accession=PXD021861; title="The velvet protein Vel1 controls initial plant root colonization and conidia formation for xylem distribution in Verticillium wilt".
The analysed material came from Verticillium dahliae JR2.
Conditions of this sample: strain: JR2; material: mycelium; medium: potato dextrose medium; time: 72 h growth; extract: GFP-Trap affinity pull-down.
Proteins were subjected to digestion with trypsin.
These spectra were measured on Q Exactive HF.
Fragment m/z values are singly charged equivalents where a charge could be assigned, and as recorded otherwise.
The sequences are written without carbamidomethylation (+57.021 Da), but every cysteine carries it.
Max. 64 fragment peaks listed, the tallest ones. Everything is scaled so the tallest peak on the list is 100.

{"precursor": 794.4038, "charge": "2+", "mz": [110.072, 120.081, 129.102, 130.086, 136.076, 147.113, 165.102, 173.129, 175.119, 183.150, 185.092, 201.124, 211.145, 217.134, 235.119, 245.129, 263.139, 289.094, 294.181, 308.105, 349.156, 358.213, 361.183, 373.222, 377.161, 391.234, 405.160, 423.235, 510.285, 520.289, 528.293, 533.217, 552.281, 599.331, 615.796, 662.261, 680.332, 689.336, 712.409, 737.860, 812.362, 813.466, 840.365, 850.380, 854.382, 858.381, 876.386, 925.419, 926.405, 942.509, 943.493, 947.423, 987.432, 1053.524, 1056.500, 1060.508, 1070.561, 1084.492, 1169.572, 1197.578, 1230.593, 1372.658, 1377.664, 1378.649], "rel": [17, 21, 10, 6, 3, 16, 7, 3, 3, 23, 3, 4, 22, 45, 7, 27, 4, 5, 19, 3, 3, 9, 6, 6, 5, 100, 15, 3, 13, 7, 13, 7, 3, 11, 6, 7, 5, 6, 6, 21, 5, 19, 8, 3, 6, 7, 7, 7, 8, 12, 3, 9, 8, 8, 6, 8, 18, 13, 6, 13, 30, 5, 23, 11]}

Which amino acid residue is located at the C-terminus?
That is lysine (K).

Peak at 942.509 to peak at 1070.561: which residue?
Observed 128.052, residue mass 128.059, matched to glutamine (Q).

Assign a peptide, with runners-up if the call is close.
LPFCQETLAHPFK (99%)

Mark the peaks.
110.07 [imm. H]; 120.08 [imm. F]; 129.10 [y1-H2O]; 130.09 [y1-NH3]; 147.11 [y1]; 183.15 [a2]; 211.15 [b2]; 217.13 [PF-CO internal]; 235.12 [HP internal]; 245.13 [PF internal]; 294.18 [y2]; 308.11 [FC internal]; 358.21 [b3]; 373.22 [y3-H2O]; 391.23 [y3]; 405.16 [PFC internal]; 423.24 [TLAH internal]; 510.29 [y4-H2O]; 528.29 [y4]; 533.22 [PFCQ internal]; 599.33 [y5]; 615.80 [y10²⁺]; 662.26 [PFCQE internal]; 680.33 [y11-H2O²⁺]; 689.34 [y11²⁺]; 712.41 [y6]; 737.86 [y12²⁺]; 813.47 [y7]; 858.38 [b7-H2O]; 876.39 [b7]; 942.51 [y8]; 1053.52 [y9-NH3]; 1060.51 [b9]; 1070.56 [y9]; 1169.57 [a10]; 1197.58 [b10]; 1230.59 [y10]; 1377.66 [y11]

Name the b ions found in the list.
b2, b3, b7, b9 and b10.

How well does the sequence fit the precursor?
Calculation gives m/z 794.4030, hence an error of +1.0 ppm.